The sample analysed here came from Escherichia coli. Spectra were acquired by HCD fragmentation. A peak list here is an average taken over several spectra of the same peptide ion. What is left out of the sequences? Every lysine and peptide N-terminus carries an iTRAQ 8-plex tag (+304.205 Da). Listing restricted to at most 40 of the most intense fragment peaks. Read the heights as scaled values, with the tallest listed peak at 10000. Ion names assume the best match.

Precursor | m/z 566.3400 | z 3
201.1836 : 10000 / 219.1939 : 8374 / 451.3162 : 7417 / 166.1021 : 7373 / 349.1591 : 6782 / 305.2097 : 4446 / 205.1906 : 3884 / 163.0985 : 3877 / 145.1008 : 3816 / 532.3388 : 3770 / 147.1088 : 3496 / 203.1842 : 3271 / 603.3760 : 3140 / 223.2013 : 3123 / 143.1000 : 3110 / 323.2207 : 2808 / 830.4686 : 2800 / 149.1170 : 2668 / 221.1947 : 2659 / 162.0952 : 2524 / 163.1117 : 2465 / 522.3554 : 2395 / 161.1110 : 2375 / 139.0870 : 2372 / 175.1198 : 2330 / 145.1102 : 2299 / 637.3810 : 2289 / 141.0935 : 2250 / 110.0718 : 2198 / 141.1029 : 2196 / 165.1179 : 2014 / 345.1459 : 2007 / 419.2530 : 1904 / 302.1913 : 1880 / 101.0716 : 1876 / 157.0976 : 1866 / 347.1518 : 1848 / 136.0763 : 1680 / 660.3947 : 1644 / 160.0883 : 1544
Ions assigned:
305.2097	tag ion
419.2530	b2
451.3162	y1
522.3554	y2
532.3388	b3
603.3760	b4
637.3810	y3
660.3947	b5
830.4686	b7-H2O
Best candidate: GGLAGSTVLDAK
Chance of being right: 99%
Mods: only the fixed ones
Elemental formula: C60[13C]14H129N19[15N]2O23
Theoretical neutral mass: 1695.9981 Da
Bond coverage: 7 of 11
Stretches of unproven order: G1-G2, S6-L9